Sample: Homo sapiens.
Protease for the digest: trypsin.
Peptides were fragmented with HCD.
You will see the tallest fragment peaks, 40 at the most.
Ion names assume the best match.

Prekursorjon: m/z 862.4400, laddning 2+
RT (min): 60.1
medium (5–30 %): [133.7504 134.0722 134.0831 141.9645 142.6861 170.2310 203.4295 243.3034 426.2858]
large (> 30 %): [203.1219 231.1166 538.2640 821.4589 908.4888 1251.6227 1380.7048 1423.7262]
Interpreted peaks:
538.2640 → y4
821.4589 → y7 +GLI
908.4888 → y8 +S
1251.6227 → y11 +N[Deamidated]DL
231.1166 → b2 +MV
203.1219 → a2
Shortlist:
- MVIEN[Deamidated]DLSGLIDFTR: fair
- MVIENDLSGLIDFTR selected as M+1: speculative
Species: Homo sapiens